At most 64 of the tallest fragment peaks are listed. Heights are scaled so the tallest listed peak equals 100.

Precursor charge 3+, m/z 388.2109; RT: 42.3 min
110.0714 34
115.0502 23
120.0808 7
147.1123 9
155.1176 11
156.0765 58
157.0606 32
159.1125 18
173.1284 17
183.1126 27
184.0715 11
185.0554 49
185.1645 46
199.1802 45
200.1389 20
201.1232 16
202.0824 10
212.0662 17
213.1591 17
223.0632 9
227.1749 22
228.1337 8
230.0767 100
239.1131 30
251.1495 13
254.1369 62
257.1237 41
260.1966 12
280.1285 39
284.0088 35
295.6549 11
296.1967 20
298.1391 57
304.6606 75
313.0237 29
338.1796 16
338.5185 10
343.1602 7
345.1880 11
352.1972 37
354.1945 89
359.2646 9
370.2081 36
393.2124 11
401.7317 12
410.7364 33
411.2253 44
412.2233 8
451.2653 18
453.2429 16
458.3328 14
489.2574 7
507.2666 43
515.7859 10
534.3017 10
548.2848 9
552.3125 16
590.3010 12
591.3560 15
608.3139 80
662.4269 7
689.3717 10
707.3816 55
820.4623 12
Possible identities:
- NN(+0.98)IIVTHLTH, probability 55%
- N(+0.98)NIIVTHLTH, probability 45%
The site of the modification is ambiguous.
Species: Homo sapiens
Assigned peaks (best match): 110.07 [immonium H] | 156.08 [y1] | 173.13 [internal-VT-CO] | 183.11 [internal-VT-H2O] | 185.16 [internal-IV-CO] | 199.18 [internal-II-CO] | 201.12 [internal-VT] | 202.08 [a2] | 212.07 [b2-H2O] | 213.16 [internal-IV] | 227.17 [internal-II] | 230.08 [b2] | 239.11 [y2-H2O] | 251.15 [internal-HL] | 254.14 [y4++] | 257.12 [y2] | 295.65 [y5-H2O++] | 304.66 [y5++] | 338.18 [internal-VTH] | 343.16 [b3] | 345.19 [y6-H2O++] | 352.20 [y3-H2O] | 354.19 [y6++] | 370.21 [y3] | 401.73 [y7-H2O++] | 410.74 [y7++] | 451.27 [internal-IVTH] | 453.24 [internal-THLT] | 489.26 [y4-H2O] | 507.27 [y4] | 515.79 [y9-H2O++] | 590.30 [y5-H2O] | 608.31 [y5] | 689.37 [y6-H2O] | 707.38 [y6] | 820.46 [y7]

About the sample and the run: This sample is of Homo sapiens origin. The method of fragmentation was HCD.